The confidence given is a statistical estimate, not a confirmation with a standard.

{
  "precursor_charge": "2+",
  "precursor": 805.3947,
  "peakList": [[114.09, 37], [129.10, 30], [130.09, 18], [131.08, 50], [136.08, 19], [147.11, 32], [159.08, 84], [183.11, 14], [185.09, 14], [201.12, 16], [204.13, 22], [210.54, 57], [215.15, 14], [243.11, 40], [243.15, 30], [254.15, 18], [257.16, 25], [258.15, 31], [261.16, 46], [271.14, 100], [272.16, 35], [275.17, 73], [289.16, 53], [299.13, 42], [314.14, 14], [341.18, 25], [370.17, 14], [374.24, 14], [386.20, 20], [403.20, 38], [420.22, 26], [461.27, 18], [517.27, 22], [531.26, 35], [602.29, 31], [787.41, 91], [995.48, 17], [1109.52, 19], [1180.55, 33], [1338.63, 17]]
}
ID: SAISAANNAYE(cam)SVQK
Confidence: 70%
Alternative assignments: something else, probability 30%
Measured neutral mass: 1608.775 Da
Peaks accounted for: 129.10 (y1-H2O), 130.09 (y1-NH3), 131.08 (a2), 136.08 (imm Y), 147.11 (y1), 159.08 (b2), 254.15 (b3-H2O), 257.16 (y2-H2O), 258.15 (y2-NH3), 272.16 (b3), 275.17 (y2), 341.18 (b4-H2O), 374.24 (y3), 461.27 (y4), 995.48 (y8), 1109.52 (y9), 1180.55 (y10), 1338.63 (y12)

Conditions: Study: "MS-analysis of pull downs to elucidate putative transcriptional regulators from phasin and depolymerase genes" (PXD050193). Organism of origin: Cupriavidus necator H16. Sample details: strain: Re2058/pCB113 (derived from H16); material: promoter pull-down eluate from crude protein extract; medium: mineral salts medium with canola oil and urea; treatment: promoter DNA pull-down. Proteins were subjected to digestion with trypsin. The mass spectrometer used for acquisition was Q Exactive HF. The peak lists were processed by MaxQuant, which moves fragments of known charge to their 1+ m/z.